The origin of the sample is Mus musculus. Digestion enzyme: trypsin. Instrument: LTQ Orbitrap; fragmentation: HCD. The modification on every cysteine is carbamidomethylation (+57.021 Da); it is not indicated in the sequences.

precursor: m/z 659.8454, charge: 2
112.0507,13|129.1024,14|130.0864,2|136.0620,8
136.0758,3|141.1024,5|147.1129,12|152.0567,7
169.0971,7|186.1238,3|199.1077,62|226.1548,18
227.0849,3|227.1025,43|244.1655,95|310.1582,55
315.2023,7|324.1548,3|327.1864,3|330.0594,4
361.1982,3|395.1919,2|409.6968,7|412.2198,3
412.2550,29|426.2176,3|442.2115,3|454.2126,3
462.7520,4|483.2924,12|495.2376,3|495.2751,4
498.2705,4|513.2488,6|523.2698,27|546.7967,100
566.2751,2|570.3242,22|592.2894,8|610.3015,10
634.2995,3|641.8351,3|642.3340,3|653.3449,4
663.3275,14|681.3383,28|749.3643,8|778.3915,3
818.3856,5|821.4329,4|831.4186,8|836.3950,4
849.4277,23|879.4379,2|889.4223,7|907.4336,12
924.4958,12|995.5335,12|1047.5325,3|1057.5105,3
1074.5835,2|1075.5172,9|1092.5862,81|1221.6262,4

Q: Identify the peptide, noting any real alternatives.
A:
1) PEPAK[Biotin]SAPAPK (fairly confident)

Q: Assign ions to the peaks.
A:
mz,ion
129.10,y1-H2O
130.09,y1-NH3
141.10,int. PA-CO
147.11,y1
169.10,int. PA
199.11,a2
226.15,y2-H2O
227.10,b2
244.17,y2
315.20,y3
324.15,b3
395.19,b4
409.70,b6-H2O²⁺
412.26,y4
426.22,int. AK[Biotin]
442.21,int. K[Biotin]S
462.75,y7²⁺
483.29,y5
495.24,int. AK[Biotin]S-H2O
498.27,y8²⁺
513.25,int. AK[Biotin]S
523.27,int. PAK[Biotin]
546.80,y9²⁺
570.32,y6
610.30,int. PAK[Biotin]S
681.34,int. PAK[Biotin]SA
749.36,b5
778.39,int. PAK[Biotin]SAP
818.39,b6-H2O
836.40,b6
879.44,a7
889.42,b7-H2O
907.43,b7
924.50,y7
995.53,y8
1047.53,a9
1057.51,b9-H2O
1074.58,y9-H2O
1075.52,b9
1092.59,y9
1221.63,y10